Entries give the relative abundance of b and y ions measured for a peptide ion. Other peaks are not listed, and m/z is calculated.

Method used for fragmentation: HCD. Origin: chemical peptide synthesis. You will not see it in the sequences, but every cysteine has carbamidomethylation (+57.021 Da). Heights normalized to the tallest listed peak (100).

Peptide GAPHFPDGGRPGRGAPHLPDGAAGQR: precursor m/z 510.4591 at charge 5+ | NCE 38
```text
  559.295: 100 y6
  674.322: 82 y7
  431.236: 58 y4
  771.374: 46 y8
  360.199: 39 y3
  386.191: 36 y8^2
  651.826: 32 b13^2
  175.119: 28 y1
  510.246: 24 b5
  502.273: 16 y5
  680.337: 12 b14^2
  680.347: 12 y21^3
  363.178: 12 b4
  555.610: 9 b17^3
  609.654: 9 y19^3
  129.066: 9 b2
  226.119: 7 b3
  434.887: 7 b13^3
  303.178: 5 y2
  647.997: 5 y20^3
  832.911: 5 b17^2
  722.326: 4 b7
  593.305: 3 b18^3
  477.573: 3 b15^3
  807.407: 3 y24^3
  729.370: 2 y22^3
  884.458: 2 y9
  509.924: 2 b16^3
  778.906: 2 y16^2
  216.122: 1 y4^2
```

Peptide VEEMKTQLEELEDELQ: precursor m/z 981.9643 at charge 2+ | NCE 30
```text
  147.076: 100 y1
  260.160: 69 y2
  358.161: 63 b3
  229.118: 40 b2
  1217.572: 31 b10
  609.290: 23 b10^2
  959.487: 22 b8
  1088.529: 20 b9
  846.403: 18 b7
  1330.656: 15 b11
  489.201: 12 b4
  718.344: 10 b6
  617.296: 9 b5
  787.866: 9 b13^2
  1346.632: 9 y11
  730.353: 8 b12^2
  1459.698: 8 b12
  1574.725: 7 b13
  504.230: 6 y4
  1703.768: 6 b14
  746.357: 5 y6
  665.832: 5 b11^2
  544.768: 5 b9^2
  633.273: 4 y5
  875.399: 2 y7
```

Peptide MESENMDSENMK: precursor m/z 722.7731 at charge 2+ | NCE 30
```text
  1184.456: 100 y10
  723.298: 64 y6
  261.090: 63 b2
  968.381: 52 y8
  608.271: 42 y5
  854.338: 39 y7
  1097.424: 18 y9
  392.196: 16 y3
  348.122: 16 b3
  1313.498: 16 y11
  147.113: 7 y1
  278.153: 6 y2
  521.239: 5 y4
```

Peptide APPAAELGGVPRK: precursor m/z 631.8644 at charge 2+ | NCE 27
```text
  1094.632: 100 y11
  596.346: 97 y12^2
  169.097: 40 b2
  547.819: 39 y11^2
  613.378: 27 y6
  855.505: 16 y8
  650.351: 16 b7
  726.462: 15 y7
  400.267: 14 y3
  926.542: 12 y9
  408.224: 12 b5
  537.267: 10 b6
  337.187: 9 b4
  863.462: 9 b10
  997.579: 8 y10
  266.150: 8 b3
  556.357: 7 y5
  707.372: 6 b8
  147.113: 2 y1
  558.812: 1 b12^2
  499.335: 1 y4
  764.394: 1 b9
```

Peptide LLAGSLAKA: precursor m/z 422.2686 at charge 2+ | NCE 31
```text
  617.362: 100 y7
  218.150: 42 y2
  227.175: 42 b2
  546.325: 28 y6
  289.187: 25 y3
  730.446: 24 y8
  489.303: 6 y5
  402.271: 6 y4
  442.266: 3 b5
  298.213: 3 b3
```

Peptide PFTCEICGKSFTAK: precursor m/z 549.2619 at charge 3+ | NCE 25
```text
  701.329: 100 y12^2
  774.863: 51 y13^2
  245.128: 19 b2
  650.805: 17 y11^2
  898.445: 10 y8
  738.414: 10 y7
  635.249: 9 b5
  506.268: 6 y9^2
  147.113: 6 y1
  553.298: 6 y5
  748.333: 6 b6
  449.726: 5 y8^2
  346.176: 4 b3
  570.790: 4 y10^2
  1011.529: 2 y9
  750.336: 2 b13^2
  1140.572: 2 y10
  908.364: 2 b7
  218.150: 1 y2
  319.198: 1 y3
  369.711: 1 y7^2
  506.207: 1 b4
  466.266: 1 y4
  590.760: 1 b10^2
  1093.480: 1 b9
```

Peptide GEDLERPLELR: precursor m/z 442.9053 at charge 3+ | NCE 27
```text
  570.822: 100 y9^2
  513.309: 23 y8^2
  456.767: 17 y7^2
  187.071: 13 b2
  288.203: 11 y2
  392.245: 7 y6^2
  302.098: 5 b3
  627.382: 4 y5
  175.119: 2 y1
  314.195: 2 y5^2
  417.246: 1 y3
  530.330: 1 y4
  635.344: 1 y10^2
  700.326: 1 b6
  415.182: 1 b4
  350.667: 1 b6^2
  544.225: 1 b5
  783.484: 1 y6
```